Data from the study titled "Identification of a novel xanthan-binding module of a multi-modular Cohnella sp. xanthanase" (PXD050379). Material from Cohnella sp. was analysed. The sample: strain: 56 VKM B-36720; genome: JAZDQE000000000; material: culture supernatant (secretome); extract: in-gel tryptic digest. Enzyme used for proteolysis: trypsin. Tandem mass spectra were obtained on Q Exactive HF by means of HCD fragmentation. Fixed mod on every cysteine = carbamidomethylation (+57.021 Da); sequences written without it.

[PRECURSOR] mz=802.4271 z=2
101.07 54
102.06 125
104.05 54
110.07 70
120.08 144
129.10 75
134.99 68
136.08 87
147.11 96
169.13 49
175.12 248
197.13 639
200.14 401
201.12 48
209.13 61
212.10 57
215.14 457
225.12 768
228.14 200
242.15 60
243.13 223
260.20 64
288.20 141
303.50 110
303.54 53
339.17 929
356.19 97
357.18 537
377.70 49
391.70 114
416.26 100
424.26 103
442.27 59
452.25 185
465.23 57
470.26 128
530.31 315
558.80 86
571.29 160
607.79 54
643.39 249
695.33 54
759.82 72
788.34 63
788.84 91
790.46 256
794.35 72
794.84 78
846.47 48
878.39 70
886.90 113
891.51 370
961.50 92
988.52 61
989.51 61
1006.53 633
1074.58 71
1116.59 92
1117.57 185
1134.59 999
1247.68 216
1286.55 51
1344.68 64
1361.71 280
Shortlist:
1. [Acetyl]-SINIQDTFLNQLR [80%]
2. another sequence or form [20%]
Measured neutral mass: 1602.840 Da
Interpreted peaks: {"y1 +R": 175.12, "y2 +L": 288.20, "y3 +Q": 416.26, "y4 +N": 530.31, "y5 +L": 643.39, "y6 +F": 790.46, "y7 +T": 891.51, "y8 +D": 1006.53, "y9 +Q": 1134.59, "y10 +I": 1247.68, "y11 +N": 1361.71, "b2 +[Acetyl]-SI": 243.13, "b3 +N": 357.18, "b4 +I": 470.26, "y8-H2O": 988.52, "y8-NH3": 989.51, "y9-H2O": 1116.59, "y9-NH3": 1117.57, "y9-H2O++": 558.80, "y11-NH3": 1344.68, "b2-H2O": 225.12, "b3-H2O": 339.17, "b4-H2O": 452.25, "a1": 102.06, "a2": 215.14, "a4": 442.27, "int IN-CO": 200.14, "int IN": 228.14, "int IQ": 242.15, "int NIQ": 356.19, "immonium Q": 101.07, "immonium F": 120.08}